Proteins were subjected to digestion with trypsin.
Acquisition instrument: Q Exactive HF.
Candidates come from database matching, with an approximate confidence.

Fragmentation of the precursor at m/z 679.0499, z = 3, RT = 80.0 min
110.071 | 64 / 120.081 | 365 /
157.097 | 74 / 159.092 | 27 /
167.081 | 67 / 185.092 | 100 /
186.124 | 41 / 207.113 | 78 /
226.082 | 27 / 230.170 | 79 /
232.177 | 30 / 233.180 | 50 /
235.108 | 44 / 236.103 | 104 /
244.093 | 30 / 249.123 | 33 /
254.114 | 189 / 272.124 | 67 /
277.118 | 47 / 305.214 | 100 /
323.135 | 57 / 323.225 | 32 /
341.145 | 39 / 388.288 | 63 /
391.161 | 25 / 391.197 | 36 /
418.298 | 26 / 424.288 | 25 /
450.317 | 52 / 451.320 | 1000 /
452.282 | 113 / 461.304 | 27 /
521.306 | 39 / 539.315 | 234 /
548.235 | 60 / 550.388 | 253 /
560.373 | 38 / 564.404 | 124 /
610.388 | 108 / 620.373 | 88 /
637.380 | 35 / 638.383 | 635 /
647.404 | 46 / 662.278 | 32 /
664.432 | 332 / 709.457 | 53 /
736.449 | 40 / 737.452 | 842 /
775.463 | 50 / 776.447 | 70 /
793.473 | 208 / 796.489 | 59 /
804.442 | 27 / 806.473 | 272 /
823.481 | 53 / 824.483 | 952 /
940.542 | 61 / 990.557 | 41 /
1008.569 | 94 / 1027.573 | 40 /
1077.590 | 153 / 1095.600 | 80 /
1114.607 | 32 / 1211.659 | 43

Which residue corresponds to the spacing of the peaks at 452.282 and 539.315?
The spacing of 87.033 matches serine (S), whose residue mass is 87.032.

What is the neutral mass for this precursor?
By the relation M = (m/z − 1.00728) × 3, M is 2034.128 Da.

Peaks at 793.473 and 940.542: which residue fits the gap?
The difference is 147.069, which corresponds to phenylalanine (F), residue mass 147.068.

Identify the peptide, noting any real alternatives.
(+304.21)-FSVVSPSSFENVK(+304.21)
How sure: 0.99
Alternatives: none

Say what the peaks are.
120.081 immonium F, 157.097 SP-CO internal, 167.081 SP-H2O internal, 185.092 SP internal, 207.113 SF-CO internal, 226.082 EN-H2O internal, 235.108 SF internal, 244.093 EN internal, 249.123 FE-CO internal, 254.114 SPS-H2O internal, 272.124 SPS internal, 277.118 FE internal, 305.214 cleaved tag, 391.161 FEN internal, 424.288 a1, 451.320 y1, 452.282 b1, 521.306 b2-H2O, 539.315 b2, 548.235 PSSFE internal, 550.388 y2, 610.388 a3, 620.373 b3-H2O, 638.383 b3, 647.404 y3-NH3, 662.278 PSSFEN internal, 664.432 y3, 709.457 a4, 737.452 b4, 775.463 y4-H2O, 776.447 y4-NH3, 793.473 y4, 796.489 a5, 806.473 b5-H2O, 824.483 b5, 940.542 y5, 990.557 b7-H2O, 1008.569 b7, 1027.573 y6, 1077.590 b8-H2O, 1095.600 b8, 1114.607 y7, 1211.659 y8

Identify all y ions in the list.
y1, y2, y3, y4, y5, y6, y7 and y8.

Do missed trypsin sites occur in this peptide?
It has none.

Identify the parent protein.
Cell division control protein 42 homolog (Cdc42, Q8CFN2), residues 82 to 94.